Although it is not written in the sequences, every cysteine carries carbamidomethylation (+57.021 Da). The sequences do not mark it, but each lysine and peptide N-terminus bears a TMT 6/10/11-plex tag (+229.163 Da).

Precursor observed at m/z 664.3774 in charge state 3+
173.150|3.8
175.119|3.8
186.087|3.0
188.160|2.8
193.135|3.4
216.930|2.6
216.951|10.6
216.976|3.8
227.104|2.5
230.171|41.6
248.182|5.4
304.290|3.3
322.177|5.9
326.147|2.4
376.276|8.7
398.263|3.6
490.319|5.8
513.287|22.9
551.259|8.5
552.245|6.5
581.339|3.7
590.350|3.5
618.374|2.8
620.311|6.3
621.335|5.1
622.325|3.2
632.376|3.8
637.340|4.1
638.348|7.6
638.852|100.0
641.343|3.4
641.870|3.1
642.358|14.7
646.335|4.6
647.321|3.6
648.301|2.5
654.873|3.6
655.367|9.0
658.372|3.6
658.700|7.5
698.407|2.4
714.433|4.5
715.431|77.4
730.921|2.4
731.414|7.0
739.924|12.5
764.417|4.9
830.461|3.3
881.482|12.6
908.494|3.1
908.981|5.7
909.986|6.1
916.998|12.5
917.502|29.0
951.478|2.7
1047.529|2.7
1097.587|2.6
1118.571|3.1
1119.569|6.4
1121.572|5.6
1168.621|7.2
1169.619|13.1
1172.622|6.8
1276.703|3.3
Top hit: PADQYKDPQNK
P(correct): 0.99
Modifications: only the fixed ones; Calculated mass: 1990.1092 Da; Matched intensity: 54%; Bond coverage: 8 of 10; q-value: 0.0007; Residues the ladder does not order: P1-A2, Y5-K6
Ions assigned: 376.276 y1 +K; 490.319 y2 +N; 618.374 y3 +Q; 715.431 y4 +P; 830.461 y5 +D; 739.924 y8(2+) +QYK; 398.263 b2 +PA; 513.287 b3 +D; 641.343 b4 +Q; 581.339 b6(2+) +YK; 1276.703 b7 +D; 638.852 b7(2+); 698.407 y4-17; 730.921 y8-18(2+); 731.414 y8-17(2+); 658.372 parent-18(3+); 658.700 parent-17(3+); 764.417 DQYK internal; 230.171 tag ion

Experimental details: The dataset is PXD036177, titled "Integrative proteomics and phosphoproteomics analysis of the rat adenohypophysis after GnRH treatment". The sample derives from Rattus norvegicus. Protease used: trypsin. Which instrument and fragmentation? Q Exactive HF and HCD.